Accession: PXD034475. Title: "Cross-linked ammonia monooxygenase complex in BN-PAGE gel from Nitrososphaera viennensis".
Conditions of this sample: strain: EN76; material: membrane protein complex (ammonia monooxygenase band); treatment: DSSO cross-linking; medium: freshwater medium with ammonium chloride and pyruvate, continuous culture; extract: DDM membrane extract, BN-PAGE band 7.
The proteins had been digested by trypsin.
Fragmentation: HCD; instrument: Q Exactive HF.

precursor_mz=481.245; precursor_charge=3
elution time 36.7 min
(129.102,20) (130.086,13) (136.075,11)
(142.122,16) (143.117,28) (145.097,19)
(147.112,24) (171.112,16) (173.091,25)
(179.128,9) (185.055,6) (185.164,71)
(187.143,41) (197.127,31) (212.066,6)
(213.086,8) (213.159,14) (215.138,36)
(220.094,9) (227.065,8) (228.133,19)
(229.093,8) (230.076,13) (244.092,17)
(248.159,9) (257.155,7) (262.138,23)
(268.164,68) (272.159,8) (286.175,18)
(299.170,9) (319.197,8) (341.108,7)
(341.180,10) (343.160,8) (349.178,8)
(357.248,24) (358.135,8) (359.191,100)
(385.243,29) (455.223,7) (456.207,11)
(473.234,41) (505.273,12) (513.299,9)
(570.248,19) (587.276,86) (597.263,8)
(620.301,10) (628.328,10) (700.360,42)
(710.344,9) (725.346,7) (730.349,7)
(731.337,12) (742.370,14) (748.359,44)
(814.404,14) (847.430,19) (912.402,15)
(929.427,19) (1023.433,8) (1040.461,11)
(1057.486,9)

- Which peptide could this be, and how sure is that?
  ITAVQDNLNNPDK, probability 0.99

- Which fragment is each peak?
  129.102 y1-H2O
130.086 y1-NH3
143.117 internal-AV-CO
145.097 internal-TA-CO
147.112 y1
171.112 internal-AV
173.091 internal-TA
187.143 a2
197.127 b2-H2O
213.086 internal-PD
215.138 b2
228.133 internal-VQ
229.093 internal-NN
230.076 internal-DN
244.092 internal-QD
262.138 y2
268.164 b3-H2O
272.159 internal-TAV
286.175 b3
299.170 internal-AVQ
341.180 y3-H2O
343.160 internal-VQD
357.248 a4
358.135 internal-QDN
359.191 y3
385.243 b4
455.223 y4-H2O
456.207 y4-NH3
473.234 y4
513.299 b5
570.248 y5-NH3
587.276 y5
628.328 b6
700.360 y6
725.346 b7-NH3
742.370 b7
814.404 y7
912.402 y8-NH3
929.427 y8
1040.461 y9-NH3
1057.486 y9